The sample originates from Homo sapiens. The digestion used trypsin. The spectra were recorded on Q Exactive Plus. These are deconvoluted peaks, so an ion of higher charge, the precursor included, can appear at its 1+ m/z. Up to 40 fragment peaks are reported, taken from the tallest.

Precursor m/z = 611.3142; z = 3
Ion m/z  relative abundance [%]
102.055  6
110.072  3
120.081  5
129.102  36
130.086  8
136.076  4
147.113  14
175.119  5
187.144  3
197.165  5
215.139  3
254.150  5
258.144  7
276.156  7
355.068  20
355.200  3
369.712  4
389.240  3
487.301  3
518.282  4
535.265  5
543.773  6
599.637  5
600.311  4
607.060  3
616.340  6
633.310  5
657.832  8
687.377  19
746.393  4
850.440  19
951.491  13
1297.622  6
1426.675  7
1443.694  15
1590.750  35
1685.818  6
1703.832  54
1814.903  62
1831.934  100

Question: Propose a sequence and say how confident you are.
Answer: KIERLDTDDLDEIEK
Estimated probability: 0.99

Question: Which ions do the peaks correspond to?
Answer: 147.113: y1, 276.156: y2, 389.240: y3, 518.282: y4, 633.310: y5, 746.393: y6, 1590.750: y13, 1703.832: y14, 543.773: b9 2+, 600.311: b10 2+, 657.832: b11 2+, 1443.694: b12, 1685.818: b14, 129.102: y1-H2O, 130.086: y1-NH3, 258.144: y2-H2O, 369.712: b6-NH3 2+, 535.265: b9-NH3 2+, 1297.622: b11-NH3, 1426.675: b12-NH3, 1831.934: p, 102.055: immonium E

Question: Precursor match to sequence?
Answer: The calculated m/z is 611.3143, so the error is -0.2 ppm.

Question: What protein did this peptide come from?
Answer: ATP-dependent RNA helicase DDX19A (DDX19A, Q9NUU7), residues 461 to 475 (other genes whose proteins hold it: 1).

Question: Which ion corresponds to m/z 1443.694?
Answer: The m/z 1443.694 peak is b12, meaning the first 12 residues (KIERLDTDDLDE), charge 1+.

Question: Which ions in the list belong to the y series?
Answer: y1, y2, y3, y4, y5, y6, y13 and y14.